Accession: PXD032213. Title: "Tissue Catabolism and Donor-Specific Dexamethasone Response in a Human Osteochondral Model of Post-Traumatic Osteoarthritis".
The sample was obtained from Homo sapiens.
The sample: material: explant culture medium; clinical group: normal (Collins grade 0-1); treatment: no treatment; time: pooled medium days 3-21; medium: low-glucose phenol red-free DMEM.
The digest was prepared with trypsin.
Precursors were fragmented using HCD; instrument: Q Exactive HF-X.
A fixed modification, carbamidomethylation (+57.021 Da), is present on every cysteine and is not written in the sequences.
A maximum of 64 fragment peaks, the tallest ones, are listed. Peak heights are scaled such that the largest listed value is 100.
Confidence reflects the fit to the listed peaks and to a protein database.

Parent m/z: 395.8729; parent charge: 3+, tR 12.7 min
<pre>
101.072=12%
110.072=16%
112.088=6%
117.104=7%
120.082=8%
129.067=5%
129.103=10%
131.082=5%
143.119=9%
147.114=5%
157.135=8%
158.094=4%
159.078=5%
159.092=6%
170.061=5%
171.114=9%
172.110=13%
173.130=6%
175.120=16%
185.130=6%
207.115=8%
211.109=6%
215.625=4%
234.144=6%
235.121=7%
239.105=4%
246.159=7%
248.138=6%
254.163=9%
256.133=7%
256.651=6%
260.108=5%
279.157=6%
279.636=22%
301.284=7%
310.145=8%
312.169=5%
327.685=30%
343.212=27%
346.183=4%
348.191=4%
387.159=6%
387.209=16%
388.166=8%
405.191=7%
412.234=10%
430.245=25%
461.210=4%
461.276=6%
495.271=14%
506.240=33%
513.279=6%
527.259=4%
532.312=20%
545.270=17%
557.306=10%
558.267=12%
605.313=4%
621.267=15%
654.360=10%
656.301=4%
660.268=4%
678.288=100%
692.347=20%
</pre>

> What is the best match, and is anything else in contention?
RPTGTQDSPAR
Confidence: firm, 99%

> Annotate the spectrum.
101.072 -> imm(Q), 112.088 -> imm(R-NH3), 158.094 -> y1-NH3, 172.110 -> y3²⁺, 175.120 -> y1, 207.115 -> y4-NH3²⁺, 215.625 -> y4²⁺, 246.159 -> y2, 248.138 -> b5-H2O²⁺, 254.163 -> b2, 256.133 -> internal PTG, 312.169 -> b6-H2O²⁺, 343.212 -> y3, 412.234 -> b4, 430.245 -> y4, 495.271 -> b5-H2O, 513.279 -> b5, 527.259 -> y5-H2O, 545.270 -> y5, 656.301 -> y6-NH3

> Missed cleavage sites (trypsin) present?
No.

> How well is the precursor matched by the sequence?
Referenced to the computed m/z of 395.8705, the error is +6.0 ppm.

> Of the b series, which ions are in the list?
b2, b4 and b5.